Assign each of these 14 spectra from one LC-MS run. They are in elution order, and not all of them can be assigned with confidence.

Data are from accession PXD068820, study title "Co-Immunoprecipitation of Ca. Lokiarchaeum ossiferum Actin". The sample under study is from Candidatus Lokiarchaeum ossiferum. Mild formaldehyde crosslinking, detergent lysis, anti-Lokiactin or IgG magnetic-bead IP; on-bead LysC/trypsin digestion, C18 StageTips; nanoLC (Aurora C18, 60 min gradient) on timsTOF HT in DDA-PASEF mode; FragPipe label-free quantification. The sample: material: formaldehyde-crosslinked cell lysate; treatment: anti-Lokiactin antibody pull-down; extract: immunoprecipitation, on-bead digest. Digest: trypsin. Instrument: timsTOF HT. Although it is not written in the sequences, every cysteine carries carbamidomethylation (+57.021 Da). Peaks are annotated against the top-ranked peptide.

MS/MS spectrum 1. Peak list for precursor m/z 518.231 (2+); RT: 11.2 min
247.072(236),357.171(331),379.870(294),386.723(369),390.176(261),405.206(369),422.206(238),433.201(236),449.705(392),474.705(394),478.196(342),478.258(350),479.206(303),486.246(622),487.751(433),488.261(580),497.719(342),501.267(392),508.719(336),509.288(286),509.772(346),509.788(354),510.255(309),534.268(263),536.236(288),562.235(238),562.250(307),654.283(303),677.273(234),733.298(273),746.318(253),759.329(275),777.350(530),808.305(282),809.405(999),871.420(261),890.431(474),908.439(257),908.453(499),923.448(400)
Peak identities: y3 at 433.201, y4 at 562.250, y5 at 677.273, y6 at 808.305
Sequences that fit:
- ARMDEEER 75%

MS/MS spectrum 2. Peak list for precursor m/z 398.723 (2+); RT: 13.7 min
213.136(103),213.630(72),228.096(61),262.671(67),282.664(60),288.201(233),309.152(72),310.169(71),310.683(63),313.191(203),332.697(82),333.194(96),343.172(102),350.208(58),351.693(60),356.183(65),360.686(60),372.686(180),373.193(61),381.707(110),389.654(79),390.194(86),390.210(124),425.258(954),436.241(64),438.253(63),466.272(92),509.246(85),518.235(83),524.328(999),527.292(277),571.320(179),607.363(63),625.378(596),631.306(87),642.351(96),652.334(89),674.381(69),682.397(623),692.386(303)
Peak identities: y4++ at 262.671, y2 at 288.201, y5++ at 313.191, y6-H2O++ at 332.697, y6-NH3++ at 333.194, precursor-NH3++ at 390.210, y3 at 425.258, b5 at 509.246, y4 at 524.328, y5-H2O at 607.363, y5 at 625.378, y6 at 682.397
Sequences that fit:
- NGTVHIR 85%
Backbone bonds with an ion: 5 of 6

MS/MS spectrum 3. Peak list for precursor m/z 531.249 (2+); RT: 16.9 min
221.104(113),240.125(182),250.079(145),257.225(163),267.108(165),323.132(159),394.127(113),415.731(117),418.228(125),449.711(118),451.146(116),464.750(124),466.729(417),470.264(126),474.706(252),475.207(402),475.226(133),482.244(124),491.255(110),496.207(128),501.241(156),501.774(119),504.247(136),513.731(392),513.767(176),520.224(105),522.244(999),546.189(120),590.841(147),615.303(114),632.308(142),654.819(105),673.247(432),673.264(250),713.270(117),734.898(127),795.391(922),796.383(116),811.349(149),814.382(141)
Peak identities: nothing assigned
Sequences that fit: no confident match

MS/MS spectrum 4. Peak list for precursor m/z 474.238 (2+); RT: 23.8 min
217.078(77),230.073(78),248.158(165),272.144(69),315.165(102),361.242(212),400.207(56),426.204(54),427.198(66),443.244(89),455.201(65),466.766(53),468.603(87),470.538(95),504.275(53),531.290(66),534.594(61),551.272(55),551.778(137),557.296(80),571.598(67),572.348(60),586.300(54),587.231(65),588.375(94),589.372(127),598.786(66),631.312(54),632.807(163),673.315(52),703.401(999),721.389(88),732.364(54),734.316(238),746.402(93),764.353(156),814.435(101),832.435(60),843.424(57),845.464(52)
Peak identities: a2 at 217.078, y2 at 248.158, y3 at 361.242, b5 at 587.231, y5 at 588.375, y6 at 703.401, y7-H2O at 814.435, y7 at 832.435
Sequences that fit:
- DEDNIITK 85%
Backbone bonds with an ion: 5 of 7

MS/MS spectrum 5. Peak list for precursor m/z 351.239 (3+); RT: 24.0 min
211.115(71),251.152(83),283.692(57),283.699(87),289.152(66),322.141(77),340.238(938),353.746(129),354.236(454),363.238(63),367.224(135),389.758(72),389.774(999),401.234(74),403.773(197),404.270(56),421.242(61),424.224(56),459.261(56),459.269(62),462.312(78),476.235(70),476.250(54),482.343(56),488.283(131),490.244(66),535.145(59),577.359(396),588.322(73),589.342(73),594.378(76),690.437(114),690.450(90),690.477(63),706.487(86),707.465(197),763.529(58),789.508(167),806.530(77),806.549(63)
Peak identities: b2-NH3 at 211.115, b6++ at 354.236, b3-NH3 at 367.224, b7++ at 403.773, y7-NH3++ at 404.270, b5-NH3 at 577.359, b5 at 594.378, b6-NH3 at 690.437, b6 at 707.465, b7-NH3 at 789.508, b7 at 806.530
Sequences that fit:
- ARRPLLVVK 30%

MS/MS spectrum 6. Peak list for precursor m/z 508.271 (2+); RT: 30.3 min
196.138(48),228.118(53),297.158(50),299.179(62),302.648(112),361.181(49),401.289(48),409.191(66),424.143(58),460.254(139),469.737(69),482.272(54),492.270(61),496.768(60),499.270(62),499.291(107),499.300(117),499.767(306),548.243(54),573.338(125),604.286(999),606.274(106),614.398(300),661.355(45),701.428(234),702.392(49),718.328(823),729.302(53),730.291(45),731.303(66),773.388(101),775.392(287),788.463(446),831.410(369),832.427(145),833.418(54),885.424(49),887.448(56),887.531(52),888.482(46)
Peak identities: y6++ at 302.648, precursor-H2O++ at 499.270, precursor-NH3++ at 499.767, y6 at 604.286, y7 at 718.328, y8 at 831.410
Sequences that fit:
- AILNPGGSMR 75%
Likely interfering peptide: QLDSIVGER (2+, m/z 508.77): y3 at 361.181, y4 at 460.254, y5 at 573.338, y7 at 775.392, y8 at 888.482

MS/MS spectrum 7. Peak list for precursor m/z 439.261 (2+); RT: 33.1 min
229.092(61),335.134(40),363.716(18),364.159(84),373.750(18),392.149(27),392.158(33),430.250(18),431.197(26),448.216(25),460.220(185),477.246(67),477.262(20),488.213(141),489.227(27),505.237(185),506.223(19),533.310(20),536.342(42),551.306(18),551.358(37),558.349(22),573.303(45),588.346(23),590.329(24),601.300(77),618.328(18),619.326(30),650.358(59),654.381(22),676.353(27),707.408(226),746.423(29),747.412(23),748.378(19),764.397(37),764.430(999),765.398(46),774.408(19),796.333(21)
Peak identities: GGN internal at 229.092, GNY internal at 335.134, GGNY internal at 392.158, precursor-H2O++ at 430.250, GNYL internal at 448.216, a5 at 477.246, b5-NH3 at 488.213, b5 at 505.237, y4 at 536.342, a6 at 590.329, b6-NH3 at 601.300, b6 at 618.328, y6 at 707.408, y7-NH3 at 747.412, y7 at 764.430
Sequences that fit:
- IGGNYLIK 85%
Backbone bonds with an ion: 5 of 7

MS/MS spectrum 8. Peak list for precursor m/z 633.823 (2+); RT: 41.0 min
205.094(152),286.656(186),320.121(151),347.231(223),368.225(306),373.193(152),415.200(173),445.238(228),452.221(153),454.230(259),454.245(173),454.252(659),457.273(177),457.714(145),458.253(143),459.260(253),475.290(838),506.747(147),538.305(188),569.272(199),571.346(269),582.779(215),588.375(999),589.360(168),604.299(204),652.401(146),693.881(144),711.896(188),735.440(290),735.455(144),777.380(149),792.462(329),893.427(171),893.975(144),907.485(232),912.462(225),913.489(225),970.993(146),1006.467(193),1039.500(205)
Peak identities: y7-NH3 at 893.427, y8 at 1039.500
Sequences that fit:
- INEEMLINYK 60%

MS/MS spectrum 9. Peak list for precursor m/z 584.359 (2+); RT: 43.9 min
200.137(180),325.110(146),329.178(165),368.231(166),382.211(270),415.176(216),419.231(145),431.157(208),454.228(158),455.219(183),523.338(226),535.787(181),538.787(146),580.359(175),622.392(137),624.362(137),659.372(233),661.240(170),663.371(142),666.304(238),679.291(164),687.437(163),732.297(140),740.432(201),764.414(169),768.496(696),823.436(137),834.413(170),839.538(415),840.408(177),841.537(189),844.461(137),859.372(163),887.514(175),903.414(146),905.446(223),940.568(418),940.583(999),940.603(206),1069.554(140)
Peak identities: a2 at 200.137, b3 at 329.178, b4-H2O at 382.211, PQGLIL internal at 622.392, y7 at 768.496, y8 at 839.538, y9 at 940.583
Sequences that fit:
- NITAPQGLILK 70%

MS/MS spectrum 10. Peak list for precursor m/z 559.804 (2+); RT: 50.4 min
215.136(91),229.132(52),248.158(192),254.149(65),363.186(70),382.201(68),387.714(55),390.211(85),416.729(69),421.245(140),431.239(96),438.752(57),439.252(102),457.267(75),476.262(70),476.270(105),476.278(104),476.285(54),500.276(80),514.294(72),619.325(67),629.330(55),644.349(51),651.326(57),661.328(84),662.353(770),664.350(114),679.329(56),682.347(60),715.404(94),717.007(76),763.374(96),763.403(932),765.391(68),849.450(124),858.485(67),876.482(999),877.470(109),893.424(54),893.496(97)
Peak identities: a2 at 215.136, y2 at 248.158, y3 at 363.186, y6++ at 382.201, y7++ at 438.752, b4-H2O at 439.252, b4 at 457.267, y4 at 476.270, y5-H2O at 644.349, y5 at 662.353, y6 at 763.403, y7-H2O at 858.485, y7 at 876.482
Sequences that fit:
- EILTWLDTK 90%
Backbone bonds with an ion: 6 of 8

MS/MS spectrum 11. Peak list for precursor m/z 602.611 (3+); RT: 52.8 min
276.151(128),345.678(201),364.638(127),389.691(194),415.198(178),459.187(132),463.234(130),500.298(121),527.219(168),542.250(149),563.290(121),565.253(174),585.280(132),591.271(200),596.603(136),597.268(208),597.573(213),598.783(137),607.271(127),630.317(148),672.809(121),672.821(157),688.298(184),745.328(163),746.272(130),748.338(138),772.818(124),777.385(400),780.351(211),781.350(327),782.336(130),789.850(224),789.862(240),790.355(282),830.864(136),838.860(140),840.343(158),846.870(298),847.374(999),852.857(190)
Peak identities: nothing assigned
Sequences that fit: no confident match

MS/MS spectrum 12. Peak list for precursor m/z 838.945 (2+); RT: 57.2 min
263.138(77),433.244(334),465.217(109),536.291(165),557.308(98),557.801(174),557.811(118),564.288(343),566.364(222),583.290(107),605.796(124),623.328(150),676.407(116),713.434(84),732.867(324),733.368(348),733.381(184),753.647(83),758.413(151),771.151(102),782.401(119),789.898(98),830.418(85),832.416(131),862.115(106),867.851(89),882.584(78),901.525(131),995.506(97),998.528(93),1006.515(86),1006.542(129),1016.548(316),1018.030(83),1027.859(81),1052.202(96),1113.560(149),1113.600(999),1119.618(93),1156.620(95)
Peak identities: VY internal at 263.138, b4 at 433.244, a5 at 536.291, y10++ at 557.308, y10++ 13C at 557.811, b5 at 564.288, y13++ at 732.867, y13++ 13C at 733.368, y14++ at 782.401, y8 at 901.525, y9-H2O at 998.528, y9 at 1016.548, y10 at 1113.600
Sequences that fit:
- IVYGMPDPTCLGILK 90%
Backbone bonds with an ion: 6 of 14

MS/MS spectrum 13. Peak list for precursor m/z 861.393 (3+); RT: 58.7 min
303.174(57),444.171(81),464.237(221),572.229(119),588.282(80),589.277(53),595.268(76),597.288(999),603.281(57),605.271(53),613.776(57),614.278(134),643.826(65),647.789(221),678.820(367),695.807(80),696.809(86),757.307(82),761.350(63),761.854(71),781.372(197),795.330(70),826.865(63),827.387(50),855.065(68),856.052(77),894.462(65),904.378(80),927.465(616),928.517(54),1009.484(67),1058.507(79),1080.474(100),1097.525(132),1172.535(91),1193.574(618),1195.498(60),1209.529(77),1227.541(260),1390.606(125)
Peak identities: nothing assigned
Sequences that fit: no confident match

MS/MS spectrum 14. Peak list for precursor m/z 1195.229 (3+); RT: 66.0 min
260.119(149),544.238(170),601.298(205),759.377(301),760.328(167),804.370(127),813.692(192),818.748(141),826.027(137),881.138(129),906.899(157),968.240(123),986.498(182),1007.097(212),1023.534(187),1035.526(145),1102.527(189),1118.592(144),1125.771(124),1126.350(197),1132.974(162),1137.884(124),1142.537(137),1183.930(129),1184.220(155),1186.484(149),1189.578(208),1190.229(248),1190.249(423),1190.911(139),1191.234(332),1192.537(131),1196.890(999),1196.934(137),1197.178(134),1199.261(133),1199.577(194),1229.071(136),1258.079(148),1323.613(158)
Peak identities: nothing assigned
Sequences that fit: no peptide assigned